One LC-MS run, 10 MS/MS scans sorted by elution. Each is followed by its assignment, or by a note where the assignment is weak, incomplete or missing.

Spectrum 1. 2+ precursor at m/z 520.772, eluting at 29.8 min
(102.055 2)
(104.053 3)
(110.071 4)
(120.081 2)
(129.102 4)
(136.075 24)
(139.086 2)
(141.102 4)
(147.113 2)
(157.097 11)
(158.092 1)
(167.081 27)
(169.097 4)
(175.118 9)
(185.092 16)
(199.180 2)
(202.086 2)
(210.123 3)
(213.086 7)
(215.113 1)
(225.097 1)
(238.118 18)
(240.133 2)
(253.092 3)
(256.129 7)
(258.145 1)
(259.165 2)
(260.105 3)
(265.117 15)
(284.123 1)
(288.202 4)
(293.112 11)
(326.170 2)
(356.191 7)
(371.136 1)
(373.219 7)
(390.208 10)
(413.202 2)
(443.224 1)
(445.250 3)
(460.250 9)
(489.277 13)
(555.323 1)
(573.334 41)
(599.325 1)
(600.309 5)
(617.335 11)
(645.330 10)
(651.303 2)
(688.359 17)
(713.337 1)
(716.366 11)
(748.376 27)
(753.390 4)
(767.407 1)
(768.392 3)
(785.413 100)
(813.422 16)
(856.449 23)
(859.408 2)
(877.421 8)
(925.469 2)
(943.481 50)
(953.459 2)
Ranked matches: {"PSAPDLSPTR": "confident, 99%"}
Peak labels: 785.413 is y7, 943.481 is y9, 573.334 is y5, 167.081 is b2-H2O, 856.449 is y8, 238.118 is b3-H2O, 688.359 is y6, 185.092 is b2, 157.097 is a2, 460.250 is y4, 175.118 is y1, 373.219 is y3, 356.191 is y3-NH3, 213.086 is int(PD), 256.129 is b3, 141.102 is int(AP-CO), 169.097 is int(AP), 768.392 is y7-NH3, 925.469 is y9-H2O, 326.170 is int(PDL), 413.202 is int(PDLS), 555.323 is y5-H2O, 284.123 is int(APD), 443.224 is y4-NH3, 158.092 is y1-NH3, 767.407 is y7-H2O

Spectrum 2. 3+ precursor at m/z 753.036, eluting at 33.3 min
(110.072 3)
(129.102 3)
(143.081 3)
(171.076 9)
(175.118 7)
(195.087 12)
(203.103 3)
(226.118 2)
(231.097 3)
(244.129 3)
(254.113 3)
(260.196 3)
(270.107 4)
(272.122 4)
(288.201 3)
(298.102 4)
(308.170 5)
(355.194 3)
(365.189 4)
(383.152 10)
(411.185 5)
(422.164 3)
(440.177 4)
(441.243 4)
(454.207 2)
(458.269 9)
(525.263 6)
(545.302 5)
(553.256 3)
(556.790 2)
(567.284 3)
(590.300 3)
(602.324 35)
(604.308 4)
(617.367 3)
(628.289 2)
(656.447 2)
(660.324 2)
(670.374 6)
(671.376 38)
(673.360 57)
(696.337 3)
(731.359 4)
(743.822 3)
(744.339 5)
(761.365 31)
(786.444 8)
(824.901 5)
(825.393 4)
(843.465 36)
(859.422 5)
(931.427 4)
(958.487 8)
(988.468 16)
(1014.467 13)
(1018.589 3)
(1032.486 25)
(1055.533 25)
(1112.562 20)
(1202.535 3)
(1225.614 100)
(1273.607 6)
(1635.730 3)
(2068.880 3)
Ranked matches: {"GHIGPQGNP(+15.99)GTP(+15.99)GPDGLAGSP(+15.99)GLR": "leaning, 75%"}
Peak labels: 1225.614 is y13, 673.360 is y7, 843.465 is y9, 602.324 is y6, 761.365 is b8, 1055.533 is y11, 1032.486 is b11, 1112.562 is y12, 1014.467 is b11-H2O, 195.087 is b2, 383.152 is int(P(+15.99)GPD), 458.269 is y4, 171.076 is int(P(+15.99)G), 958.487 is y10, 786.444 is y8, 175.118 is y1, 308.170 is b3, 545.302 is y5, 744.339 is b8-NH3, 272.122 is int(P(+15.99)GT), 441.243 is y4-NH3, 931.427 is b10, 270.107 is int(GPD), 825.393 is y18-H2O 2+, 365.189 is b4, 604.308 is y13-H2O 2+, 440.177 is int(P(+15.99)GPDG), 254.113 is int(P(+15.99)GT-H2O), 553.256 is int(P(+15.99)GPDGL), 590.300 is b6, 143.081 is int(P(+15.99)G-CO), 110.072 is Imm-H, 288.201 is y2, 1202.535 is b13, 556.790 is y12 2+, 226.118 is int(PQ)

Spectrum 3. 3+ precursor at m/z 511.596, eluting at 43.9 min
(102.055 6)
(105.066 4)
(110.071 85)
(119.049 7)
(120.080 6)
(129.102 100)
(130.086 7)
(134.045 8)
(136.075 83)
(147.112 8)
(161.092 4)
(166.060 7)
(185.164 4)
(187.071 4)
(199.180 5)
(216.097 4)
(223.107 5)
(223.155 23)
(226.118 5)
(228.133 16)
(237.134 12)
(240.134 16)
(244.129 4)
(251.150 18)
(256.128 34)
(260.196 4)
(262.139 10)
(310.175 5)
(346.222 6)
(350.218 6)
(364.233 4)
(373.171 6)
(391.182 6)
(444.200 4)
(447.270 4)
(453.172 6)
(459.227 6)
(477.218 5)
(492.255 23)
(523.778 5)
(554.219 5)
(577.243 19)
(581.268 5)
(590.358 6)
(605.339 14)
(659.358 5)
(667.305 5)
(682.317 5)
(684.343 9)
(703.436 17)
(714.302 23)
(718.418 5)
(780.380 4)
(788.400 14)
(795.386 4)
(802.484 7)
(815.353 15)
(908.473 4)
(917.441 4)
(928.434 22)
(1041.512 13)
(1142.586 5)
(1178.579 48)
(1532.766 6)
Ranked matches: {"(+27.99)-NLVHIITHGEEKD": "leaning, 80%"}
Peak labels: 110.071 is Imm-H, 1178.579 is y10, 256.128 is b2, 492.255 is b4, 714.302 is y6, 223.155 is int(HI-CO), 928.434 is y8, 577.243 is y5, 251.150 is int(HI), 228.133 is a2, 815.353 is y7, 605.339 is b5, 1041.512 is y9, 237.134 is int(VH), 262.139 is y2, 134.045 is y1, 1532.766 is precursor, 350.218 is int(LVH), 102.055 is Imm-E, 453.172 is int(HGEE), 391.182 is y3, 373.171 is y3-H2O, 1142.586 is b10, 718.418 is b6, 187.071 is int(GE), 244.129 is y2-H2O, 364.233 is int(HII)

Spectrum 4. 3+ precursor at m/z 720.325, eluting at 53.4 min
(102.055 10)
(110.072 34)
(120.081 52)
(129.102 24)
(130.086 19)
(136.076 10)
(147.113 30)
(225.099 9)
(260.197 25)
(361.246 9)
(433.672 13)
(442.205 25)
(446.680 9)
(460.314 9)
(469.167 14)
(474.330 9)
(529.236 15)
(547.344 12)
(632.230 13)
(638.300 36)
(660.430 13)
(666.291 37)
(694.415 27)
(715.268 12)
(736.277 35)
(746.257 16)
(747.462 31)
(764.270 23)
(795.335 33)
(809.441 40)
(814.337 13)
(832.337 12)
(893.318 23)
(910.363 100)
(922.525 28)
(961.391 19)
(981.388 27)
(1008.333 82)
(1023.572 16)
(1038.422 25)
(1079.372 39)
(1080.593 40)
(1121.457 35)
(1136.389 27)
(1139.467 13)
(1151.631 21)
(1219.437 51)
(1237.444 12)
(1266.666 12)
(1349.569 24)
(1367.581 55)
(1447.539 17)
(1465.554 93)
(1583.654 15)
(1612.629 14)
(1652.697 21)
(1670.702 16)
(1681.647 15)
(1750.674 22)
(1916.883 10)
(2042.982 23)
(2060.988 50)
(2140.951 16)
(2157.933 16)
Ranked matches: {"RTS(+79.97)DSHEDAGTLDFSSLLK": "leaning, 70%", "RT(+79.97)SDSHEDAGTLDFSSLLK": "doubtful, 15%"}
Peak labels under the best match: 910.363 is b8-H3PO4, 1465.554 is b13, 1008.333 is b8, 1367.581 is b13-H3PO4, 120.081 is Imm-F, 1219.437 is b11-H2O, 809.441 is y7, 1080.593 is y10, 1079.372 is b9, 666.291 is b6-H3PO4, 736.277 is a6, 110.072 is Imm-H, 795.335 is b7-H3PO4, 147.113 is y1, 922.525 is y8, 694.415 is y6, 1136.389 is b10, 981.388 is b9-H3PO4, 260.197 is y2, 442.205 is b4-H3PO4, 1038.422 is b10-H3PO4, 129.102 is y1-H2O, 764.270 is b6, 893.318 is b7, 1151.631 is y11, 130.086 is y1-NH3, 1447.539 is b13-H2O, 1023.572 is y9, 746.257 is b6-H2O, 1681.647 is b15-H2O, 529.236 is b5-H3PO4, 1612.629 is b14, 469.167 is int(DSHE), 1139.467 is b11-H3PO4, 1237.444 is b11, 547.344 is y5, 1266.666 is y12, 102.055 is Imm-E, 460.314 is y4, 225.099 is int(SH)

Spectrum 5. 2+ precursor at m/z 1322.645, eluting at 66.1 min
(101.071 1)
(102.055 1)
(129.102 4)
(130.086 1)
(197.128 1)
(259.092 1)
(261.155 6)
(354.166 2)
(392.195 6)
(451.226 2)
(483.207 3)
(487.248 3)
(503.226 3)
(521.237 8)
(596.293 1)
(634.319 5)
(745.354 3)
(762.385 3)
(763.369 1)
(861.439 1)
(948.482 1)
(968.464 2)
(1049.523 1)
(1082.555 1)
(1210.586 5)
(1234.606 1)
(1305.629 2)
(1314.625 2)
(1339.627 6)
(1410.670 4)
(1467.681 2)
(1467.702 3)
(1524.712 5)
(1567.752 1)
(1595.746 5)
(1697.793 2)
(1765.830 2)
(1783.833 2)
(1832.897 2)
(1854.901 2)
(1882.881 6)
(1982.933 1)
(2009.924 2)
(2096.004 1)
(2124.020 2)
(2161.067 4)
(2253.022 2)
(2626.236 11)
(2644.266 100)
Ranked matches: {"ELEEIS(-18.01)ERLEEAGGATSVQIEMNK": "doubtful, 20%", "ELE(-18.01)EISERLEEAGGATSVQIEMNK": "doubtful, 20%", "E(-18.01)LEEISERLEEAGGATSVQIEMNK": "doubtful, 20%", "ELEEISE(-18.01)RLEEAGGATSVQIEMNK": "doubtful, 15%"}
Peak labels under the best match: 2644.266 is precursor, 521.237 is y4, 261.155 is y2, 392.195 is y3, 1339.627 is b11, 1882.881 is b18, 1595.746 is b15, 1524.712 is b14, 1210.586 is b10, 634.319 is y5, 1410.670 is b12, 129.102 is y1-H2O, 762.385 is y6, 503.226 is y4-H2O, 745.354 is y6-NH3, 483.207 is b4-H2O, 1467.702 is b13, 1854.901 is a18, 1305.629 is y13, 1765.830 is b17-H2O, 354.166 is b3-H2O, 1832.897 is y17, 1783.833 is b17, 968.464 is b8, 2124.020 is b20, 596.293 is b5-H2O, 948.482 is y8, 1049.523 is y9, 1234.606 is y12, 1567.752 is a15, 861.439 is y7, 102.055 is a1, 101.071 is Imm-Q, 130.086 is y1-NH3

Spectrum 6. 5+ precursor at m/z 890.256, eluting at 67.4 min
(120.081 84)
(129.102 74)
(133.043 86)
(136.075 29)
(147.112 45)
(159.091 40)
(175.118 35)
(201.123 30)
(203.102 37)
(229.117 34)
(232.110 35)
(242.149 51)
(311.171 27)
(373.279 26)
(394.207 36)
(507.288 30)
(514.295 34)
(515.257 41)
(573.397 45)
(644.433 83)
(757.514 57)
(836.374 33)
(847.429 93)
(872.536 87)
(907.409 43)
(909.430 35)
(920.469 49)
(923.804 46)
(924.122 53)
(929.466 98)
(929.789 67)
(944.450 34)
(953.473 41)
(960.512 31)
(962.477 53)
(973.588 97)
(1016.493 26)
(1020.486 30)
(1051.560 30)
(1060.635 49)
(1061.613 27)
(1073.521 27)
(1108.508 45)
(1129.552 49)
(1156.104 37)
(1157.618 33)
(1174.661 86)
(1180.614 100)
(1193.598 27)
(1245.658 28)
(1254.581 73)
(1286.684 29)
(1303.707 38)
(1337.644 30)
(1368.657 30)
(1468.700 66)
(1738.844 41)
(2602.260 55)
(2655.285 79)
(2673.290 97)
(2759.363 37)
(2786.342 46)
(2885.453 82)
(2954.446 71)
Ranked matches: {"AGISGKPEPTIEWYKDDKELQTN(+0.98)ALVC(+57.02)VENSTDLASILIK": "leaning, 80%", "AGISGKPEPTIEWYKDDKELQTNALVC(+57.02)VENSTDLASILIK with an M+1 precursor": "doubtful, 10%"}
Peak labels under the best match: 1180.614 is b12, 929.466 is b25 3+, 2673.290 is b24, 973.588 is y9, 872.536 is y8, 133.043 is Imm-C(cam), 1174.661 is y11, 644.433 is y6, 2885.453 is b26, 2655.285 is b24-H2O, 129.102 is y1-H2O, 757.514 is y7, 2602.260 is b23, 962.477 is b26 3+, 242.149 is b3, 1129.552 is b20 2+, 920.469 is b10-H2O, 1060.635 is y10, 2786.342 is b25, 573.397 is y5, 147.112 is y1, 159.091 is Imm-W, 1303.707 is y12, 229.117 is int(VE), 944.450 is b17 2+, 514.295 is b6, 1157.618 is y11-NH3, 201.123 is int(IS), 1051.560 is b11, 1286.684 is y12-NH3, 136.075 is Imm-Y, 1193.598 is b21 2+, 311.171 is b4-H2O, 373.279 is y3

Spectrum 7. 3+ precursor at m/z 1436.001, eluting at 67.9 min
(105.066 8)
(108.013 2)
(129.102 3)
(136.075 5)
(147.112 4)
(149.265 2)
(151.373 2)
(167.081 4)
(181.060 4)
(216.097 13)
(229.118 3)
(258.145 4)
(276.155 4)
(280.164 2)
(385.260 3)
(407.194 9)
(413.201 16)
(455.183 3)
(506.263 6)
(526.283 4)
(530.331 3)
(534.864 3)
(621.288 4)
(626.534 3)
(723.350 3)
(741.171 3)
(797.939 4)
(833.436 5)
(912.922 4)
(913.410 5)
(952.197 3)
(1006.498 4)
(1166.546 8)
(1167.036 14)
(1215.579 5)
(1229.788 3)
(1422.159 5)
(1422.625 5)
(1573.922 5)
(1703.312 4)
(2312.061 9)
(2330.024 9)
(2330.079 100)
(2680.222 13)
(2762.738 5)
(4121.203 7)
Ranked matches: {"SQPSLDLC(+57.02)SYQALYSYVPQNDDELELRDGDIVDVMEK with an M+1 precursor": "tentative, 55%"}
Peak labels: 2330.079 is y20, 413.201 is int(PSLD), 216.097 is b2, 2312.061 is y20-H2O, 407.194 is y3, 506.263 is y4, 833.436 is y7, 136.075 is Imm-Y, 276.155 is y2, 621.288 is y5, 526.283 is int(PSLDL), 258.145 is y2-H2O, 147.112 is y1, 455.183 is int(PQND), 229.118 is int(LD), 129.102 is y1-H2O

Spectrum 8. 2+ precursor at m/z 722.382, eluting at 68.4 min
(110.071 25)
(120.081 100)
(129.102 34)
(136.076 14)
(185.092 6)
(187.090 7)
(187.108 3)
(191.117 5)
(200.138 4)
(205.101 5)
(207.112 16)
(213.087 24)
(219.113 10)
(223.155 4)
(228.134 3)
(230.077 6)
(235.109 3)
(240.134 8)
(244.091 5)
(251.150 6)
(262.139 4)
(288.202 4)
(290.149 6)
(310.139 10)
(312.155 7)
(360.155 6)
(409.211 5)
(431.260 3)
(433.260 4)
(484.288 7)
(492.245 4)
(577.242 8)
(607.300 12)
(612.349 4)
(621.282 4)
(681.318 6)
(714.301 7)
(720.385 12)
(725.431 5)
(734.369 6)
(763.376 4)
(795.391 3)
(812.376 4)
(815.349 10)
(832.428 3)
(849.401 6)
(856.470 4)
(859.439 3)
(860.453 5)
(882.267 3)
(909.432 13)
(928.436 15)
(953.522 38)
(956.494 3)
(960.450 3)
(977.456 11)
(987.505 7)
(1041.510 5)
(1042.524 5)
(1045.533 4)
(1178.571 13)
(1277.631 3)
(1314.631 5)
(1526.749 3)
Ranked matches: {"ETFLPMLQHISK": "leaning, 75%"}
Peak labels: 120.081 is Imm-F, 953.522 is y8, 129.102 is y1-H2O, 110.071 is Imm-H, 213.087 is b2-H2O, 720.385 is int(PMLQHI), 607.300 is int(PMLQH), 484.288 is y4, 360.155 is b3-H2O, 725.431 is y6, 856.470 is y7, 612.349 is y5, 832.428 is b7

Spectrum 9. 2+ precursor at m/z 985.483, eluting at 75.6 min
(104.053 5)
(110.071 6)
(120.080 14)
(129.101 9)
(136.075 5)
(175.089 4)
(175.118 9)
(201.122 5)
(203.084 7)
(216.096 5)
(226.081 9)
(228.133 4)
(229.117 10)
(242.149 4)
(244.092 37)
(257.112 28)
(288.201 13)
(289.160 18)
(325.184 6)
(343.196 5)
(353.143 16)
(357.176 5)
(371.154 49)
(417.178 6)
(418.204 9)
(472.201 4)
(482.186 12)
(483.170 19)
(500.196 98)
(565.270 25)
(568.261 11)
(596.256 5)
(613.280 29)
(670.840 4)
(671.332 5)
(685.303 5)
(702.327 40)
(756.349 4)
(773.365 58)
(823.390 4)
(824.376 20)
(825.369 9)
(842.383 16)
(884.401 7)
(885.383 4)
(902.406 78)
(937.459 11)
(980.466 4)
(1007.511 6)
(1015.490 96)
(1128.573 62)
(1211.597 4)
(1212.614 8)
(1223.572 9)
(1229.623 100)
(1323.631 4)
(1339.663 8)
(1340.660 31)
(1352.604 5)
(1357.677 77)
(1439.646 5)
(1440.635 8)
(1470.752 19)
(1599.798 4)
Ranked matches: {"(+27.99)-DLNELQTLIEAHFENR": "leaning, 65%"}
Peak labels: 1229.623 is y10, 500.196 is b4, 1015.490 is y8, 902.406 is y7, 1357.677 is y11, 1128.573 is y9, 773.365 is y6, 371.154 is b3, 702.327 is y5, 244.092 is int(NE), 1340.660 is y11-NH3, 613.280 is b5, 257.112 is b2, 565.270 is y4, 824.376 is b7-H2O, 483.170 is b4-NH3, 1470.752 is y12, 289.160 is y2, 842.383 is b7, 353.143 is b3-H2O, 120.080 is Imm-F, 482.186 is b4-H2O, 937.459 is b8-H2O, 229.117 is a2, 418.204 is y3, 175.118 is y1, 226.081 is int(NE-H2O), 1339.663 is y11-H2O, 884.401 is y7-H2O, 110.071 is Imm-H, 325.184 is int(LQT-H2O), 343.196 is int(LQT), 596.256 is b5-NH3, 357.176 is int(LNE), 685.303 is y5-NH3, 216.096 is int(NE-CO), 885.383 is y7-NH3, 1599.798 is y13, 228.133 is int(LN), 472.201 is a4, 242.149 is int(LQ)

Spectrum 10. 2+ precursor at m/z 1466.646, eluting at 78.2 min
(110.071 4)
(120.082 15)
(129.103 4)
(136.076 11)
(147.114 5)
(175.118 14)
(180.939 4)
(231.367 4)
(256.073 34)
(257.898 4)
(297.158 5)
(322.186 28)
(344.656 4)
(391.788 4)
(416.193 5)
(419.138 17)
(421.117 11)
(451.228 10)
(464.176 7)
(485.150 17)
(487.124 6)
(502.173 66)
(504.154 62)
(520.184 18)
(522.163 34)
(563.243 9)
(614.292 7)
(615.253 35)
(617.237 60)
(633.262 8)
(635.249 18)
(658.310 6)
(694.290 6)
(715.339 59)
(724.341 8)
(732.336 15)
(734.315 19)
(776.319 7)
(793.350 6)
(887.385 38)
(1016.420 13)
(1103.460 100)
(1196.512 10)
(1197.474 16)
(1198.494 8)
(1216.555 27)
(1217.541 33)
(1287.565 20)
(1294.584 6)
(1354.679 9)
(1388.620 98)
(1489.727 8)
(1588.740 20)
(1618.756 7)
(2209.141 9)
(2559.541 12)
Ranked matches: {"C(+57.02)N(-17.03)YTIVSDNFFTVTALSEGDTYEFR": "leaning, 75%"}
Peak labels: 1103.460 is y9, 1388.620 is y12, 504.154 is b4-H2O, 617.237 is b5-H2O, 715.339 is y5, 887.385 is y7, 522.163 is b4, 322.186 is y2, 1216.555 is y10, 1588.740 is y14, 734.315 is b6, 635.249 is b5, 1197.474 is b10, 120.082 is Imm-F, 175.118 is y1, 1016.420 is y8, 136.076 is Imm-Y, 421.117 is b3, 451.228 is y3, 464.176 is int(SDNF), 614.292 is y4

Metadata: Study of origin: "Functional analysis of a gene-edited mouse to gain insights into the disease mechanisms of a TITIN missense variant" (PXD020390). Species: Mus musculus. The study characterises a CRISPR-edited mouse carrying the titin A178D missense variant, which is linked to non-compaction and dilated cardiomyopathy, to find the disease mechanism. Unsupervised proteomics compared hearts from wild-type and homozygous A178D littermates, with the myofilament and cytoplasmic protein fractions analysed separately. The sample: material: heart. Protease: trypsin. Spectra were acquired on Q Exactive.